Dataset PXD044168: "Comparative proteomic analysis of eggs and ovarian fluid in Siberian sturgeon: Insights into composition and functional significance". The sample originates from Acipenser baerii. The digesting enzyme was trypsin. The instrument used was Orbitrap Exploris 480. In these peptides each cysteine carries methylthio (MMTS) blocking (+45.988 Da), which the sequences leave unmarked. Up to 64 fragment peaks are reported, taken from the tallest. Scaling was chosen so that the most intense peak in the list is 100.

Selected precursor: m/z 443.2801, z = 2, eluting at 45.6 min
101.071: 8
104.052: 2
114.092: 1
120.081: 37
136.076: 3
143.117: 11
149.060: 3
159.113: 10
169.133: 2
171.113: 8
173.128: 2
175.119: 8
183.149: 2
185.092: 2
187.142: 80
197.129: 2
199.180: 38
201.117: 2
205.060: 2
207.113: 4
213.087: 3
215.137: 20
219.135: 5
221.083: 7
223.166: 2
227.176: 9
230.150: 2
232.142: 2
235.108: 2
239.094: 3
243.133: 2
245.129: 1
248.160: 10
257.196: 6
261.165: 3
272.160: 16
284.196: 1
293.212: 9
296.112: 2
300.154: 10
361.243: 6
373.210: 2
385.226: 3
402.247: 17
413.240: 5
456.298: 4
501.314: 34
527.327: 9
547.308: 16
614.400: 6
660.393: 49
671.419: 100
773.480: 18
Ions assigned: y1 = 175.119 | y2 = 232.142 | y4 = 402.247 | y5 = 501.314 | y6 = 614.400 | y7 = 671.419 | b2 = 215.137 | b3 = 272.160 | b2-H2O = 197.129 | a2 = 187.142 | int(LG-CO) = 143.117 | int(LG) = 171.113 | int(LGI) = 284.196
Suggested sequence: TLGIVGLGR, 0.99
Modifications: none; Chemical formula: C39H72N12O11; Theoretical neutral mass: 884.5444 Da; Precursor error: +1.5 ppm; Share of listed intensity explained: 50%; Cleavages seen: 6 of 8; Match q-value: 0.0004; Measured neutral mass: 884.546 Da; Residues whose order the peaks leave open: T1-L2, G6-L7
Probable co-eluting peptide: ILLGELTK (2+), giving b2 = 227.176 | y2 = 248.160 | y3 = 361.243 | y5 = 547.308 | y6 = 660.393 | y7 = 773.480